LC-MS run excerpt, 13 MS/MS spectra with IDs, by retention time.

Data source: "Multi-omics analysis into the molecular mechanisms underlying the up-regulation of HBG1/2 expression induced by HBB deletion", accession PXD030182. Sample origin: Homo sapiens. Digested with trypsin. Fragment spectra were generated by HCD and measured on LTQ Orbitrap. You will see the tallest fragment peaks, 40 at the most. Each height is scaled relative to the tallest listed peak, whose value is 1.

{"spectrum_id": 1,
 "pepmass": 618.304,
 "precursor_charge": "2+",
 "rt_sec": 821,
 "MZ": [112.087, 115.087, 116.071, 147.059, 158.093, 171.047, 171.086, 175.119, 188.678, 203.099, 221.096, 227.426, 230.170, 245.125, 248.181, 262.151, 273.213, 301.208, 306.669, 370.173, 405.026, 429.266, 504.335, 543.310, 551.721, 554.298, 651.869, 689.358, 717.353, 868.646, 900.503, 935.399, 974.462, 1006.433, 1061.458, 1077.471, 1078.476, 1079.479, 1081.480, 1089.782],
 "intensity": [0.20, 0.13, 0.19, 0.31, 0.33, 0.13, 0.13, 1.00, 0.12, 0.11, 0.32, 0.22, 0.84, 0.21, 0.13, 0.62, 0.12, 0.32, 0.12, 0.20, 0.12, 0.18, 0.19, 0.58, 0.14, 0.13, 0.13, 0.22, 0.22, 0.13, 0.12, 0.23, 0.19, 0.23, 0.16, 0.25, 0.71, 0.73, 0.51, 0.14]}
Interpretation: [+229.1629]-AQNC[+71.0371]QESR
Probability: 90%
Marked peaks: {"y1": 175.119, "cleaved tag": 230.170, "y2": 262.151, "b3": 543.310, "y1-NH3": 158.093, "b1": 301.208, "y7": 935.399, "a4": 689.358, "b4": 717.353, "y2-NH3": 245.125, "Imm-R-NH3": 112.087, "b6": 974.462, "b2": 429.266, "a1": 273.213}

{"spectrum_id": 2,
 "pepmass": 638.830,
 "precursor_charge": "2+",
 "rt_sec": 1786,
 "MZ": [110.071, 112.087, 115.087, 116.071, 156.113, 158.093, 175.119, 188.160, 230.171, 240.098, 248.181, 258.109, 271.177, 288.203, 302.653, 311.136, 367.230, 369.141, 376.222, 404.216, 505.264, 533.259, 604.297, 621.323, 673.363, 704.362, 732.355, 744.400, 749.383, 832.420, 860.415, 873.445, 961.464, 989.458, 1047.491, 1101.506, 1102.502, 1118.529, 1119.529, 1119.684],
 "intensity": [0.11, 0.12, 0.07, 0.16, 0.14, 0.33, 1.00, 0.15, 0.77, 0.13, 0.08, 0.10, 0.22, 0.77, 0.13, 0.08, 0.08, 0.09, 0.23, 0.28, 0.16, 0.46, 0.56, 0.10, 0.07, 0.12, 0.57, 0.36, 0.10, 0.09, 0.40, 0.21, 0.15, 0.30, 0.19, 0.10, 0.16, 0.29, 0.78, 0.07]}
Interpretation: [+229.1629]-C[+71.0371]EAQQELR
Probability: 90%
Marked peaks: {"y1": 175.119, "cleaved tag": 230.171, "y2": 288.203, "b4": 732.355, "b3": 604.297, "b2": 533.259, "b5": 860.415, "y6": 744.400, "y1-NH3": 158.093, "b6": 989.458, "b1": 404.216, "a1": 376.222, "y2-NH3": 271.177, "y7": 873.445, "a2": 505.264, "a6": 961.464, "internal QE-H2O": 240.098, "a4": 704.362, "Imm-R-NH3": 112.087, "internal QE": 258.109, "a5": 832.420, "y5": 673.363}

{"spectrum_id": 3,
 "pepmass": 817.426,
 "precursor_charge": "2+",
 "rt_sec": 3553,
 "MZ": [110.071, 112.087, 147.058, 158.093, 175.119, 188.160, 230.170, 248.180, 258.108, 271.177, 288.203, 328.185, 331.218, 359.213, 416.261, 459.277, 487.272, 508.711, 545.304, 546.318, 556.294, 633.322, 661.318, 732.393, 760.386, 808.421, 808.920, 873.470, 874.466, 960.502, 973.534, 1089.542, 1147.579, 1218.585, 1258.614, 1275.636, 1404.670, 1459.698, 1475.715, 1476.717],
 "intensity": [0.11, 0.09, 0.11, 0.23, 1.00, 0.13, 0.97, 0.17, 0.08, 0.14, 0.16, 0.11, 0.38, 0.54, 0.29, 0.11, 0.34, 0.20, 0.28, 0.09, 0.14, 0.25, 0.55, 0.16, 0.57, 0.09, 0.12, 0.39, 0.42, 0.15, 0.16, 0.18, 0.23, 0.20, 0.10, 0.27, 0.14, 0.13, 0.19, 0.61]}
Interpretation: [+229.1629]-EQC[+71.0371]VLSEEQIR
Probability: 90%
Marked peaks: {"y1": 175.119, "cleaved tag": 230.170, "b4": 760.386, "b3": 661.318, "b1": 359.213, "y7": 874.466, "b5": 873.470, "a1": 331.218, "b2": 487.272, "y3": 416.261, "y4": 545.304, "y10": 1275.636, "a3": 633.322, "y1-NH3": 158.093, "y9": 1147.579, "b8": 1218.585, "b7": 1089.542, "a4": 732.393, "y8": 973.534, "y2": 288.203, "b6": 960.502, "y2-NH3": 271.177, "parent-H2O++ iso1": 808.920, "a2": 459.277, "y10-NH3": 1258.614, "Imm-R-NH3": 112.087, "parent-H2O++": 808.421, "internal EQ": 258.108}

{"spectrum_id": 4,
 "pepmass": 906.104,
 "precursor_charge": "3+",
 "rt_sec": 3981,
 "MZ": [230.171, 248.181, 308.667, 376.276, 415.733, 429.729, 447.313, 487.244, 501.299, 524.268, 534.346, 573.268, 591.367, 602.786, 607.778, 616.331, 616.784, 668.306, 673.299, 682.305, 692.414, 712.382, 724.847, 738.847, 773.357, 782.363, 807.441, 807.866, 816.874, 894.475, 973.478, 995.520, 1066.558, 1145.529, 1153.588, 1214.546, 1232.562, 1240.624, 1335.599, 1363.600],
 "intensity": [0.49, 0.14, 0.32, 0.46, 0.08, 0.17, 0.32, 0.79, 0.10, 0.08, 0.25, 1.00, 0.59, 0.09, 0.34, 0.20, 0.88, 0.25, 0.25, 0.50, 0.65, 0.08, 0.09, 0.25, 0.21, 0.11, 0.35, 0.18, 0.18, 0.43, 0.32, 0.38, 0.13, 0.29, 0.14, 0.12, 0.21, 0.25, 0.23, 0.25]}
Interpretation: (+229.16)-RDDIEDGDSMISSATSDTGSAK(+229.16)
Probability: 99%
Mods: a TMT 6/10/11-plex tag on the N-terminus and a TMT 6/10/11-plex tag on K22; Molecular formula: C103[13C]8H184N28[15N]2O46S; Theoretical neutral mass: 2715.2911 Da; Explained intensity: 93%; Bond coverage: 18 of 21; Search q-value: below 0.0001
Marked peaks: {"b8++": 573.268, "b9++": 616.784, "b6++": 487.244, "y5": 692.414, "y4": 591.367, "b10++": 682.305, "cleaved tag": 230.171, "y1": 376.276, "y7": 894.475, "y8": 995.520, "y6": 807.441, "b9-H2O++": 607.778, "b6": 973.478, "b3++": 308.667, "y2": 447.313, "b8": 1145.529, "y11": 1240.624, "y3": 534.346, "b11++": 738.847, "b10-H2O++": 673.299, "b10": 1363.600, "a10": 1335.599, "b9": 1232.562, "b12-H2O++": 773.357, "b3": 616.331, "b13-H2O++": 816.874, "b5++": 429.729, "y10": 1153.588, "y9": 1066.558, "b9-H2O": 1214.546, "b12++": 782.363, "b2": 501.299, "b4-NH3": 712.382}

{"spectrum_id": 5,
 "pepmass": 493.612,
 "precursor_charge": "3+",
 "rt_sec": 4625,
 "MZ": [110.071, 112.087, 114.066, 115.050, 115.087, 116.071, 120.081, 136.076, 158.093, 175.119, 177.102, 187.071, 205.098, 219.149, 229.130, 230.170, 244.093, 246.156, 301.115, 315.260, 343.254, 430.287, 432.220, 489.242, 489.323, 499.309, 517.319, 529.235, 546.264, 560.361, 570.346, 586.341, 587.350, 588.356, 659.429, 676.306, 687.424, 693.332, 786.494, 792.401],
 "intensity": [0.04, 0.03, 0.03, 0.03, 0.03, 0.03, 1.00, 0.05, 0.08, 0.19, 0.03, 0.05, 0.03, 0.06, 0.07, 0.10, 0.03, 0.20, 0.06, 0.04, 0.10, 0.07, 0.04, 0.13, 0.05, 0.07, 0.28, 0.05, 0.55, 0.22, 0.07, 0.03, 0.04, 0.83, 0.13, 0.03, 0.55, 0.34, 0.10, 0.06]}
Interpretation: (+229.16)-LSSAVVFGGGEAR
Probability: 99%
Mods: a TMT 6/10/11-plex tag on the N-terminus; Molecular formula: C62[13C]4H108N17[15N]O20; Theoretical neutral mass: 1477.8092 Da; Explained intensity: 95%; Bond coverage: 11 of 12; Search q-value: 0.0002
Marked peaks: {"Imm-F": 120.081, "b4": 588.356, "b5": 687.424, "y6": 546.264, "y7": 693.332, "b3": 517.319, "a4": 560.361, "y2": 246.156, "y1": 175.119, "a5": 659.429, "y5": 489.242, "cleaved tag": 230.170, "b1": 343.254, "b6": 786.494, "y1-NH3": 158.093, "y2-NH3": 229.130, "b2": 430.287, "b4-H2O": 570.346, "b3-H2O": 499.309, "y8": 792.401, "internal GGGE": 301.115, "internal GE": 187.071, "a3": 489.323, "y6-NH3": 529.235, "a1": 315.260, "y4": 432.220, "internal FG": 205.098, "internal GGE": 244.093, "Imm-R-NH3": 112.087, "internal FG-CO": 177.102, "y7-NH3": 676.306, "internal GG": 115.050}

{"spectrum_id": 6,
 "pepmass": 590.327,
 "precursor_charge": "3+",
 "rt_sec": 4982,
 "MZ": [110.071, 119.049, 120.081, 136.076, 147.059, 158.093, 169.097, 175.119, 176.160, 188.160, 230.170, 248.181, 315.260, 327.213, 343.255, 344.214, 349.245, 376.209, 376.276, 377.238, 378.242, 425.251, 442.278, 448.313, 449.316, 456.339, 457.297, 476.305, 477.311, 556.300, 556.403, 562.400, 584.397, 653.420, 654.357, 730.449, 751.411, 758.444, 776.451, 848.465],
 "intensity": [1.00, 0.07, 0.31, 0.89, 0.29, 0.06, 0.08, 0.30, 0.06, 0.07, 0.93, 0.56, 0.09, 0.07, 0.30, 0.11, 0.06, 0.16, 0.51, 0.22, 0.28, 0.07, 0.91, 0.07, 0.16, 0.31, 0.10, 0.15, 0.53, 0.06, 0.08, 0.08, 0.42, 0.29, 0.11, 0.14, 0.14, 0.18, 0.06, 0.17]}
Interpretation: [+229.1629]-LLQC[+71.0371]YPPPDPAVR
Probability: 90%
Marked peaks: {"cleaved tag": 230.170, "y4": 442.278, "Imm-Y": 136.076, "b3": 584.397, "b2": 456.339, "b1": 343.255, "y1": 175.119, "b4": 758.444, "y8": 848.465, "y7++": 376.209, "a4": 730.449, "y7": 751.411, "y6": 654.357, "a1": 315.260, "a3": 556.403, "y3-H2O": 327.213, "y4-NH3": 425.251, "y1-NH3": 158.093}

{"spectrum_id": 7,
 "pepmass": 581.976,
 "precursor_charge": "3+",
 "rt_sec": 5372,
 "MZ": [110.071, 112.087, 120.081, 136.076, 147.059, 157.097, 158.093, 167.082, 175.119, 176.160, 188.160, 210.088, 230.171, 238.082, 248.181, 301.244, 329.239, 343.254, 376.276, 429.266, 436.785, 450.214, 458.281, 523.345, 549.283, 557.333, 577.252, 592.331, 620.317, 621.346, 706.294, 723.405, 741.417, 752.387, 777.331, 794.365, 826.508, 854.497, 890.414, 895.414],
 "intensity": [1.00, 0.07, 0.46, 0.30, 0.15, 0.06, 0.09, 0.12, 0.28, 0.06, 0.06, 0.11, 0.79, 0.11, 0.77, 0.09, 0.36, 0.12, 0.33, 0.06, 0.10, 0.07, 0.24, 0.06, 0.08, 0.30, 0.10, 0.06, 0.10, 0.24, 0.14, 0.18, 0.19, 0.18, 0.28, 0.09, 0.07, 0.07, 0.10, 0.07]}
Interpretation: [+229.1629]-VPMPSLIAENNC[+71.0371]R
Probability: 90%
Marked peaks: {"cleaved tag": 230.171, "b1": 329.239, "b3": 557.333, "y1": 175.119, "y6": 777.331, "b5": 741.417, "b5-H2O": 723.405, "y5": 706.294, "y4": 577.252, "y7": 890.414, "y1-NH3": 158.093, "a1": 301.244, "b6": 854.497, "a6": 826.508, "Imm-R-NH3": 112.087}

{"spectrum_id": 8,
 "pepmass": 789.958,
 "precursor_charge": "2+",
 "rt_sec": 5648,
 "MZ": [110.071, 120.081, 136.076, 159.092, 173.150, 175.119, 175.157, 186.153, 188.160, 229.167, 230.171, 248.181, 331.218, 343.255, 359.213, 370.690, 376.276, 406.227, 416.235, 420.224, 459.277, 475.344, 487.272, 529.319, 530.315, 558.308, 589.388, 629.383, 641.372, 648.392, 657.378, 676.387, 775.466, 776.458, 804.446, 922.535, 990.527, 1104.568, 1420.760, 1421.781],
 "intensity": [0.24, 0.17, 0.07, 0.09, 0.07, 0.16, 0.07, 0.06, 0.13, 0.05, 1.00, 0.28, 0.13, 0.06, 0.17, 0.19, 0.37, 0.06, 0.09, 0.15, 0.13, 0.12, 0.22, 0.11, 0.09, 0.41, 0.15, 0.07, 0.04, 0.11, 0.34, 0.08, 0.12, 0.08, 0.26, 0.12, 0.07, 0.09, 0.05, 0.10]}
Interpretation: (+229.16)-EGAAVFWNVK(+229.16)
Probability: 99%
Mods: a TMT 6/10/11-plex tag on the N-terminus and a TMT 6/10/11-plex tag on K10; Molecular formula: C69[13C]8H117N15[15N]2O18; Theoretical neutral mass: 1577.8972 Da; Explained intensity: 66%; Bond coverage: 9 of 9; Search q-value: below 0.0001
Marked peaks: {"cleaved tag": 230.171, "b4": 558.308, "y1": 376.276, "b5": 657.378, "b6": 804.446, "b3": 487.272, "Imm-F": 120.081, "b1": 359.213, "y3": 589.388, "a1": 331.218, "a3": 459.277, "y2": 475.344, "y5": 922.535, "y4": 775.466, "b2": 416.235, "a4": 530.315, "b8": 1104.568, "Imm-W": 159.092, "a5": 629.383, "b7": 990.527}

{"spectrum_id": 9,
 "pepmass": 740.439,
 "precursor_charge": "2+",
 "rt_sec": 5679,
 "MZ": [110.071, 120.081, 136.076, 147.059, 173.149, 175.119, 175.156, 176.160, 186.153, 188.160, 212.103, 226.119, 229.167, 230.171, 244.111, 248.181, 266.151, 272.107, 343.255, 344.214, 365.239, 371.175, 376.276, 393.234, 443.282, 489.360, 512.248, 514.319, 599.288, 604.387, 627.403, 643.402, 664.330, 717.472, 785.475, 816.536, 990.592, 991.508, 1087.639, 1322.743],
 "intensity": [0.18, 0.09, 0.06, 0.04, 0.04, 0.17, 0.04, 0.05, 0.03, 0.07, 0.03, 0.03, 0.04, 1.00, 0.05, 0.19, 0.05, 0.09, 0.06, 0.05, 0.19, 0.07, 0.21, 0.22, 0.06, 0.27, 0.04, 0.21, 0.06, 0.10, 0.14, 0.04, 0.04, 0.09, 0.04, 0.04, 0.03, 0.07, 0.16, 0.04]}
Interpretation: [+229.1629]-YPC[+71.0371]VLDLK[+229.1629]
Probability: 90%
Marked peaks: {"cleaved tag": 230.171, "y2": 489.360, "b1": 393.234, "y1": 376.276, "a1": 365.239, "y7": 1087.639, "y3": 604.387, "y4": 717.472, "internal PC[+71.0371]V": 371.175, "b6": 991.508, "Imm-Y": 136.076, "internal PC[+71.0371]VLD": 599.288, "y5": 816.536, "b3": 664.330, "y6": 990.592}

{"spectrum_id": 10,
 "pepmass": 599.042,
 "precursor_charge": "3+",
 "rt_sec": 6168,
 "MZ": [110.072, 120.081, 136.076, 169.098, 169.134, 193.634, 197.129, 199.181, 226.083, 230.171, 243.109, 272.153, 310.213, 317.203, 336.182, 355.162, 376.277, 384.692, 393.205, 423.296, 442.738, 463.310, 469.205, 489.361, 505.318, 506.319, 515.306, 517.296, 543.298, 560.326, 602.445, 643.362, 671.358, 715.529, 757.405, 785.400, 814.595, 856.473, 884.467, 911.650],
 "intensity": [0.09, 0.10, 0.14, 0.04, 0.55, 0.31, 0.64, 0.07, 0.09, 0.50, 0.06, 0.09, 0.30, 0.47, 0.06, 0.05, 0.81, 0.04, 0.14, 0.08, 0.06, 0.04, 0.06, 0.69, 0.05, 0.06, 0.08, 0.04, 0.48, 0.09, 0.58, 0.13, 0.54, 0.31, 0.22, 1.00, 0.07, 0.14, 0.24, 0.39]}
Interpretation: (+229.16)-SPEQNVPVILLK(+229.16)
Probability: 99%
Mods: a TMT 6/10/11-plex tag on the N-terminus and a TMT 6/10/11-plex tag on K12; Molecular formula: C77[13C]8H145N17[15N]2O22; Theoretical neutral mass: 1794.1021 Da; Explained intensity: 85%; Bond coverage: 10 of 11; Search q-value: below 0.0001
Marked peaks: {"b5": 785.400, "y1": 376.277, "y2": 489.361, "internal VP": 197.129, "y3": 602.445, "internal VP-CO": 169.134, "b4": 671.358, "cleaved tag": 230.171, "b3": 543.298, "b1": 317.203, "y6": 911.650, "y4": 715.529, "internal PVI": 310.213, "b6": 884.467, "a5": 757.405, "a6": 856.473, "a4": 643.362, "a3": 515.306, "internal PVIL": 423.296, "y5": 814.595, "internal QN": 243.109, "internal PEQN": 469.205, "internal PEQ": 355.162}

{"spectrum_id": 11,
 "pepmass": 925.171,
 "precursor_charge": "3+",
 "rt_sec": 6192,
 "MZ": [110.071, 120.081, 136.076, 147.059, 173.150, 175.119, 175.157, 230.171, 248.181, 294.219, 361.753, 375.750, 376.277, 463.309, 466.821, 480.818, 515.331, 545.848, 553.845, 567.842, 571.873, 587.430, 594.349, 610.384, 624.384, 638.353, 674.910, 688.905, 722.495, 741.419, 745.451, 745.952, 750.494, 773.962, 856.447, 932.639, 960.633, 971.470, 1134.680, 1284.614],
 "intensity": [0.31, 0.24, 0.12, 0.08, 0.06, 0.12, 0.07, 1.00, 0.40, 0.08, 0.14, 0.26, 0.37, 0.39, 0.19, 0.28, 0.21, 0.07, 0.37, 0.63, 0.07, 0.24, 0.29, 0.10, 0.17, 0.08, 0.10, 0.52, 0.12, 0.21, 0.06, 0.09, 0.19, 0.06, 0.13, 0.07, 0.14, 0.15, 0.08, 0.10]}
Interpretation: [+229.1629]-K[+229.1629]YPIC[+71.0371]IELGQQDDFMSK[+229.1629]
Probability: 90%
Marked peaks: {"cleaved tag": 230.171, "b5++": 567.842, "b7++": 688.905, "y2": 463.309, "y1": 376.277, "y3": 594.349, "b4++": 480.818, "b2++": 375.750, "b1": 587.430, "Imm-F": 120.081, "y4": 741.419, "b2": 750.494, "b6++": 624.384, "y6": 971.470, "b4": 960.633, "y5": 856.447, "a2": 722.495, "Imm-Y": 136.076, "y9": 1284.614, "b8++ iso1": 745.952, "b1++": 294.219, "b5": 1134.680, "a4": 932.639, "b9++": 773.962, "b8++": 745.451}

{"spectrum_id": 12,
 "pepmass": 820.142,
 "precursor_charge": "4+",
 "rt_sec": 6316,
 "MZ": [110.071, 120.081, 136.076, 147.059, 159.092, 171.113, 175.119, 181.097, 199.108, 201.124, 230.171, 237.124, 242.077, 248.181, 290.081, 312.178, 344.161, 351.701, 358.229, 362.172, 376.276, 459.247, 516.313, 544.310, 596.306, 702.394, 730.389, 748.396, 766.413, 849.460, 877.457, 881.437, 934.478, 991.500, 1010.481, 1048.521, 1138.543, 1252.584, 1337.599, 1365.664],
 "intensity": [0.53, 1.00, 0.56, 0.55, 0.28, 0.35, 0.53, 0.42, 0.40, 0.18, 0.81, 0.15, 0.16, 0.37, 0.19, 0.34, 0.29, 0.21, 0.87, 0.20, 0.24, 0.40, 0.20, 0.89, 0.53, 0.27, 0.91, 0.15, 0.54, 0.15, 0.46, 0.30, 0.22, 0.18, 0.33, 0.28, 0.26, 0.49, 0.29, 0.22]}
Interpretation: [+229.1629]-QWWFGGGC[+71.0371]DLTPTYLNQEDAVHFHR
Probability: 90%
Marked peaks: {"Imm-F": 120.081, "b3": 730.389, "b2": 544.310, "b1": 358.229, "cleaved tag": 230.171, "Imm-Y": 136.076, "y6": 766.413, "y1": 175.119, "Imm-H": 110.071, "y4": 596.306, "y10": 1252.584, "b4": 877.457, "internal TP-H2O": 181.097, "internal TP": 199.108, "y3": 459.247, "internal AV": 171.113, "y2": 312.178, "y8": 1010.481, "y7": 881.437, "b9": 1337.599, "internal PTY-H2O": 344.161, "Imm-W": 159.092, "b7": 1048.521, "a3": 702.394, "y9": 1138.543, "b5": 934.478, "y11": 1365.664, "internal PTY": 362.172, "a2": 516.313, "internal C[+71.0371]D": 290.081, "b6": 991.500, "a4": 849.460}

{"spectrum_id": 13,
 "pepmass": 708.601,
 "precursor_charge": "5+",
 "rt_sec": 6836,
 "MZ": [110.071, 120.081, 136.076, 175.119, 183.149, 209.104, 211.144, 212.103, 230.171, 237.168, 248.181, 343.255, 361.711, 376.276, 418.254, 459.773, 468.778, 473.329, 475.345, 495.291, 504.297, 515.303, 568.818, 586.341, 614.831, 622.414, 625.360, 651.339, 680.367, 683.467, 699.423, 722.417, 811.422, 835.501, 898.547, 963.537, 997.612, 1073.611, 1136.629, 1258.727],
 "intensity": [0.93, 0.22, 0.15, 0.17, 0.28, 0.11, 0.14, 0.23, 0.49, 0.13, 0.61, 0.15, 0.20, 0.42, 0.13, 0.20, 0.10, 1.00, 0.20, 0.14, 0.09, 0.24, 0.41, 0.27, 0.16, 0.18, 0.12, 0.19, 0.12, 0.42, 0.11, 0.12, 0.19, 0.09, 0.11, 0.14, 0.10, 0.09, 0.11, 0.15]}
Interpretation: (+229.16)-HGLANLTAELLQQGANPNLQTEEALPLPK(+229.16)
Probability: 90%
Mods: a TMT 6/10/11-plex tag on the N-terminus and a TMT 6/10/11-plex tag on K29; Molecular formula: C151[13C]8H262N40[15N]2O48; Theoretical neutral mass: 3537.9561 Da; Explained intensity: 61%; Bond coverage: 9 of 28; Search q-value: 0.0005
Marked peaks: {"y2": 473.329, "Imm-H": 110.071, "cleaved tag": 230.171, "y1": 376.276, "y4": 683.467, "b9++": 568.818, "internal LP-CO": 183.149, "internal NP": 212.103, "b7-H2O++": 459.773, "b5++": 361.711, "b8-H2O++": 495.291, "internal LP": 211.144, "b6++": 418.254, "y2++": 237.168, "b5": 722.417, "b10++": 625.360, "b9": 1136.629, "b7++": 468.778, "b8++": 504.297, "b6": 835.501}